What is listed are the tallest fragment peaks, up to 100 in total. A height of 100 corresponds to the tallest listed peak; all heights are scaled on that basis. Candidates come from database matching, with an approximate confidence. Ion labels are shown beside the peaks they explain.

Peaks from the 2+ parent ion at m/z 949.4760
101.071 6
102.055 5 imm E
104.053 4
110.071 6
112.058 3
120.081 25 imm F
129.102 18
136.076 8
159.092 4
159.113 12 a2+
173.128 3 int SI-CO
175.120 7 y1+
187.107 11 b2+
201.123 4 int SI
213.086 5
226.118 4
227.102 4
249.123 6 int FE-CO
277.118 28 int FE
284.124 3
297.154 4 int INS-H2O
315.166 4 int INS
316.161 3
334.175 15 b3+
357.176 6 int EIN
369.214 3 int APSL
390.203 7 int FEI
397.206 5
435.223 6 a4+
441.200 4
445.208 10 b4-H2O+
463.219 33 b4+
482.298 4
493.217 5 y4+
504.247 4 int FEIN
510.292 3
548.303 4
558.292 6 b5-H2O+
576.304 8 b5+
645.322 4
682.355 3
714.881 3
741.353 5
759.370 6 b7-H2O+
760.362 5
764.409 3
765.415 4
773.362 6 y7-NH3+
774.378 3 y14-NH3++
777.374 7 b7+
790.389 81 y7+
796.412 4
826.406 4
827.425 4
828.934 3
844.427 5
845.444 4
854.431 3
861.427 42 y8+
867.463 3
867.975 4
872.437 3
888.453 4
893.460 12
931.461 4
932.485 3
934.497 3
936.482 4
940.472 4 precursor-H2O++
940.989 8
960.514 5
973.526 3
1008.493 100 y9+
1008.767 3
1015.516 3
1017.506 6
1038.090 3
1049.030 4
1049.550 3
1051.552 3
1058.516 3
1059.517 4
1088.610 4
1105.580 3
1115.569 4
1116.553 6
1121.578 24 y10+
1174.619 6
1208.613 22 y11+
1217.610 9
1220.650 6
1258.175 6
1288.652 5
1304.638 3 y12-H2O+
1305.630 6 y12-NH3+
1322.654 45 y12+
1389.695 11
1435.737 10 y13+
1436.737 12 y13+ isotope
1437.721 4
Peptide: SVFEINSIFAPSLNCTR
Probability correct: 99%
Modified residues: none; Theoretical neutral mass: 1896.9404 Da; Error: -1.5 ppm; Explained intensity: 66%; Bonds covered: 11 of 16; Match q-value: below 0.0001; Protein match: DUF7088 domain-containing protein (Amuc_0005, B2UL63); Protein positions: 336-352; Taxon: Akkermansia muciniphila; Neutral mass: 1896.937 Da; Stretches of unproven order: S1-V2, P11-L13, N14-T16

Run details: The sample comes from Akkermansia muciniphila ATCC BAA-835. Sample details: strain: MucT (ATCC BAA-835); material: cells; medium: basal medium; treatment: vehicle control; time: 12 h. The enzyme used for digestion was trypsin. Acquisition: HCD on Orbitrap Exploris 480.